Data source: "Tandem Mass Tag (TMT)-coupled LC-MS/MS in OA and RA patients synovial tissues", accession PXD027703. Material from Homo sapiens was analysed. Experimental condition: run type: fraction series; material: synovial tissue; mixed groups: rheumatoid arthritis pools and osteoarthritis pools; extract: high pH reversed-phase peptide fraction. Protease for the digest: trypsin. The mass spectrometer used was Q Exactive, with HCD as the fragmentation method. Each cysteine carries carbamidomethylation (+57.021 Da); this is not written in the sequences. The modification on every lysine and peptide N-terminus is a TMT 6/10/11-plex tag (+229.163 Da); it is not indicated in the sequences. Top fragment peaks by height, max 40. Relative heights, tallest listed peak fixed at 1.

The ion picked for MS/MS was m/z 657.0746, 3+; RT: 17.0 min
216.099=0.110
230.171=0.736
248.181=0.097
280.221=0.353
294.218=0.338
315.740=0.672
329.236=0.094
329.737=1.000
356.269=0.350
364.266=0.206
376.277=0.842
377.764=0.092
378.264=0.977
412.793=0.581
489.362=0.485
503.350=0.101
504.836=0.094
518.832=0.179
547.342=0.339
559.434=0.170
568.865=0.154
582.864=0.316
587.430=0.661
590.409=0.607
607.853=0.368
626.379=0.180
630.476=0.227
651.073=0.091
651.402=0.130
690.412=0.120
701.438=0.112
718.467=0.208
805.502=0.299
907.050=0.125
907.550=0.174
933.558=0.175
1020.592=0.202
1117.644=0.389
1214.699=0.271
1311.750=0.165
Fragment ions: y1 +K = 376.277 | y2 +I = 489.362 | y3 +T = 590.409 | y4 +Q = 718.467 | y5 +S = 805.502 | y7 +GA = 933.558 | y8 +S = 1020.592 | y9 +P = 1117.644 | y10 +P = 1214.699 | y10++ = 607.853 | y11 +P = 1311.750 | b1 +K = 587.430 | b1++ = 294.218 | b2++ +A = 329.737 | b3++ +P = 378.264 | b6++ +PPS = 518.832 | b7++ +G = 547.342 | b8++ +A = 582.864 | b9++ +S = 626.379 | b10++ +Q = 690.412 | y4-NH3 = 701.438 | a1 = 559.434 | a2 = 630.476 | parent-H2O+++ = 651.073 | parent-NH3+++ = 651.402 | internal SQ = 216.099 | tag ion = 230.171
Peptide: KAPPPSGASQTIK - 0.99
PTMs: only the fixed ones
Molecular formula: C80[13C]12H156N19[15N]3O24
Cleavages seen: 12 of 12
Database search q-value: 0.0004
Source protein: Proteoglycan 4 (PRG4, Q92954)
Location: 118-130